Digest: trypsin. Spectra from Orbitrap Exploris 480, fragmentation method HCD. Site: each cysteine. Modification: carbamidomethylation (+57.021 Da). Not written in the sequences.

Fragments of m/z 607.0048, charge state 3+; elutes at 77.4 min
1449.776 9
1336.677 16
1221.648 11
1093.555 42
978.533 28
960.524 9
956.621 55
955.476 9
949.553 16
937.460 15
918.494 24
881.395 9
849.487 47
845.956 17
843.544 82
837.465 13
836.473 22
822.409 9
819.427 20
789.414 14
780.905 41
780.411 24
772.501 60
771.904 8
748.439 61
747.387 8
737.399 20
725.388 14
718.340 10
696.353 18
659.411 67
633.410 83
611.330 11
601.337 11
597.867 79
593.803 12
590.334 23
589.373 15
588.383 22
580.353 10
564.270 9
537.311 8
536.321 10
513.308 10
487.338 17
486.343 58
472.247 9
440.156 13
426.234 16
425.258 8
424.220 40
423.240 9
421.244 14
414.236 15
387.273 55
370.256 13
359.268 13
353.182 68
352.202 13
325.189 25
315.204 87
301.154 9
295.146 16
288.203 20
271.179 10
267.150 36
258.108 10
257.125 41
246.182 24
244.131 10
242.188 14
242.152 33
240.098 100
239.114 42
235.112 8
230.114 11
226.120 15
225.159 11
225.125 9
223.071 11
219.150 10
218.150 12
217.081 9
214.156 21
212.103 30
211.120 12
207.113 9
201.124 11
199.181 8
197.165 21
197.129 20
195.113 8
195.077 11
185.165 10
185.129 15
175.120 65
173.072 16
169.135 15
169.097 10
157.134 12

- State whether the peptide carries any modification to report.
  No modifications to list.

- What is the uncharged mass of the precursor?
  First m/z − 1.00728, then × 3: 1817.993 Da.

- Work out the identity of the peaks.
  175.120 y1 +R, 288.203 y2 +L, 387.273 y3 +V, 486.343 y4 +V, 633.410 y5 +F, 748.439 y6 +D, 849.487 y7 +T, 978.533 y8 +E, 1093.555 y9 +D, 1221.648 y10 +K, 611.330 y10++, 1336.677 y11 +D, 1449.776 y12 +L, 725.388 y12++, 789.414 y13++ +Q, 845.956 y14++ +L, 242.188 b2 +KL, 421.244 b7++, 593.803 b10++ +ETD, 271.179 y2-NH3, 960.524 y8-H2O, 780.411 y13-H2O++, 780.905 y13-NH3++, 225.159 b2-NH3, 580.353 b5-H2O

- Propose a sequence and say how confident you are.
  KLQLDKDETDFVVLR
Certainty: 99%
Other candidates: nothing close

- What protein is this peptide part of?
  Saccharopine dehydrogenase (NAD(+), L-glutamate-forming) (A0A8R1WK16), residues 830 to 844.